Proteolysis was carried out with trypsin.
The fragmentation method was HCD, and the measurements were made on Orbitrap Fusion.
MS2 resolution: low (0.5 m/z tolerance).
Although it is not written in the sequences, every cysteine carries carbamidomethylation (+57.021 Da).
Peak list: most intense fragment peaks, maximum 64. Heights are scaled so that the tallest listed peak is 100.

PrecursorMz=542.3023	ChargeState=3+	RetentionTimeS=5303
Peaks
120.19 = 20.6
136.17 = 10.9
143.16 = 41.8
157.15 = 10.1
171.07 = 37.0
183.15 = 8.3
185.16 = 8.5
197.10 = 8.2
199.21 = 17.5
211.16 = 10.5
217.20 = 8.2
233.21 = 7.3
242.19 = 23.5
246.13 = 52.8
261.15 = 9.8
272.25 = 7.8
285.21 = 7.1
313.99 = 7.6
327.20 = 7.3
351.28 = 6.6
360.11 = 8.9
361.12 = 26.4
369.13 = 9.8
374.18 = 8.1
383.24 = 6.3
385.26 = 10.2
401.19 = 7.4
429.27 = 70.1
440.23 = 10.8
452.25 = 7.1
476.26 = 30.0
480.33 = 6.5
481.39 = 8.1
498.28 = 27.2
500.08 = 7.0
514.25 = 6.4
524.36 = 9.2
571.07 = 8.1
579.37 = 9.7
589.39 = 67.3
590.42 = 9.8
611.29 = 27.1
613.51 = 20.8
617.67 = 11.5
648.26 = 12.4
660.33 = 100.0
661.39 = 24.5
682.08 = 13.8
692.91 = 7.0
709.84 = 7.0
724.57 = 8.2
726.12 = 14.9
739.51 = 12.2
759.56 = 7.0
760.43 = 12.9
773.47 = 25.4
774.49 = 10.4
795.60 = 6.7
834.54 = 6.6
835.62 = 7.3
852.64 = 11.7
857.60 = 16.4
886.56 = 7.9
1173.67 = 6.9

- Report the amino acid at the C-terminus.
  R = arginine.

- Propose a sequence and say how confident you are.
  GLAPLSAELIALDDAR
Chance of being right: 99%

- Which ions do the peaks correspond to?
  660.33 -> y6, 589.39 -> y5, 246.13 -> y2, 143.16 -> a2, 171.07 -> b2, 476.26 -> y4, 361.12 -> y3, 773.47 -> y7, 661.39 -> y6 iso1, 242.19 -> b3, 726.12 -> b15^2, 739.51 -> b8, 852.64 -> b9, 774.49 -> y7 iso1, 157.15 -> y1-H2O, 590.42 -> y5 iso1, 886.56 -> y8, 452.25 -> b5, 1173.67 -> y11, 834.54 -> b9-H2O

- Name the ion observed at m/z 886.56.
  The signal at m/z 886.56 is annotated y8: the last 8 residues (LIALDDAR), charge 1+.

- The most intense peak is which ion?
  What appears at m/z 660.33 is y6, namely the last 6 residues (ALDDAR), charge 1+.

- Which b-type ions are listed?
  b2, b3, b5, b8, b9 and b15.

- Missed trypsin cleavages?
  No site was missed.